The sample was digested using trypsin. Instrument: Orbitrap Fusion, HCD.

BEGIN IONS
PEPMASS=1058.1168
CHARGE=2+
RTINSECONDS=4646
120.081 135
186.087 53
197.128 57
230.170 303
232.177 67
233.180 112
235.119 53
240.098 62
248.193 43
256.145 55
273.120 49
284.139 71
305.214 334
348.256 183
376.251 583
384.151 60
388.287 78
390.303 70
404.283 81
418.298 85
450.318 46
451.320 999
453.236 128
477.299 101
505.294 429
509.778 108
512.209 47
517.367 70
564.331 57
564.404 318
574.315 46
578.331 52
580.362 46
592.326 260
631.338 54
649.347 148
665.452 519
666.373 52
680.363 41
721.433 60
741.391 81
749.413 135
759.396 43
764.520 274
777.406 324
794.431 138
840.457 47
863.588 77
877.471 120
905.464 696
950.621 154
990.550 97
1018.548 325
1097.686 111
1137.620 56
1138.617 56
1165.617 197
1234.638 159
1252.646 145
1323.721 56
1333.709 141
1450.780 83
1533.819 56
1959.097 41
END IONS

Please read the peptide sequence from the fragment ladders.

For precursor m/z 1058.1168 and charge 2+: neutral mass 2114.219 Da.

y-ion series, C-terminus onward, starting at 19.018 (water plus a proton):
y1 451.320: +432.302 = K(+304.21)
y2 564.404: +113.084 = L/I
y3 665.452: +101.048 = T
y4 764.520: +99.068 = V
y5 863.588: +99.068 = V
y6 950.621: +87.033 = S
y7 1097.686: +147.065 = F
The last y ion falls 1017.54 short of MH+, which corresponds to residues left unassigned

Start at 1.007 (a proton) and follow the b series from the N-terminus:
b1 376.251: +375.244 = A with the terminal +304.21
b2 505.294: +129.043 = E
b3 592.326: +87.032 = S
b4 649.347: +57.021 = G
b5 777.406: +128.059 = Q
b6 905.464: +128.058 = Q
b7 1018.548: +113.084 = L/I
b8 1165.617: +147.069 = F
b9 1252.646: +87.029 = S
b11 1450.780: +198.134 = possibly V + V
(MH+ - H2O) less the final b ion: 646.44 = residues left unassigned

[+304.2071]-AESGQQLFSVVTLK[+304.2071], calculated mass 2114.223 Da, is the peptide that was matched. Caveat: nothing in these steps tells L from I.

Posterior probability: 99%
Peak assignments: 120.081: imm. F; 186.087: GQ internal; 273.120: SGQ internal; 305.214: intact tag; 348.256: a1; 376.251: b1; 451.320: y1; 477.299: a2; 505.294: b2; 564.331: a3; 564.404: y2; 574.315: b3-H2O; 592.326: b3; 631.338: b4-H2O; 649.347: b4; 665.452: y3; 749.413: a5; 759.396: b5-H2O; 764.520: y4; 777.406: b5; 863.588: y5; 877.471: a6; 905.464: b6; 950.621: y6; 990.550: a7; 1018.548: b7; 1097.686: y7; 1137.620: a8; 1138.617: a8 isotope; 1165.617: b8; 1234.638: b9-H2O; 1252.646: b9; 1333.709: b10-H2O; 1450.780: b11; 1533.819: b12-H2O